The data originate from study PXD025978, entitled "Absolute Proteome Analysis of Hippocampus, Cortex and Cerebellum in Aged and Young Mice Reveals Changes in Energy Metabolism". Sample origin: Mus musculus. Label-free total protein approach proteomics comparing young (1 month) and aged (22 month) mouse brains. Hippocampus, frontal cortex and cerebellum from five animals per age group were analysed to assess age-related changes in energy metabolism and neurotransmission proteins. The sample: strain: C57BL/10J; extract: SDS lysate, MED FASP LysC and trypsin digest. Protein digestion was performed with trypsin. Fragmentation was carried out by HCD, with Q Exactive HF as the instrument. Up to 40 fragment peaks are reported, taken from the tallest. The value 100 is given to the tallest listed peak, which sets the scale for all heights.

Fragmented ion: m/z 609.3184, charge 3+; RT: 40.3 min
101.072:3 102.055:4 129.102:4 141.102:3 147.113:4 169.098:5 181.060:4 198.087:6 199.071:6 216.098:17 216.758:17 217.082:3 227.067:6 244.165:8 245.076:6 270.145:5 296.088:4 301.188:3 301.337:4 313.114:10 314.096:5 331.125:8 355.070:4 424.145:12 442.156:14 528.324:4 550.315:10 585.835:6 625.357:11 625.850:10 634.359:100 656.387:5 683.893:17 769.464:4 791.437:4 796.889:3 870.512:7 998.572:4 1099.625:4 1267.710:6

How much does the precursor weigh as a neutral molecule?
It comes to 1824.933 Da, via (m/z − 1.00728) × 3.

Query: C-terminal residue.
K, lysine.

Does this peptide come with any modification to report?
No modifications to list.

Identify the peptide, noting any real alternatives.
  EDSQVPATQTLQRAGPK: 99%

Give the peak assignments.
y12^2+ at 634.359, internal-SQ at 216.098, y13^2+ at 683.893, b4-18 at 442.156, y12-18^2+ at 625.357, internal-DSQ-18 at 313.114, y10^2+ at 550.315, y12-17^2+ at 625.850, internal-DSQ at 331.125, y2 at 244.165, y8 at 870.512, b2 at 245.076, y12 at 1267.710, y11^2+ at 585.835, b2-18 at 227.067, internal-SQ-18 at 198.087, b3-18 at 314.096, y6 at 656.387, internal-PA at 169.098, internal-PAT at 270.145, y1 at 147.113, y10 at 1099.625, a1 at 102.055, y1-18 at 129.102, y15^2+ at 791.437, y9 at 998.572, y7 at 769.464, y5 at 528.324, Q immonium at 101.072, internal-PA-28 at 141.102, a2 at 217.082, y3 at 301.188

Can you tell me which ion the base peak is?
m/z 634.359 is assigned as y12^2+, that is, the last 12 residues (PATQTLQRAGPK), charge 2+.

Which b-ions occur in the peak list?
b2.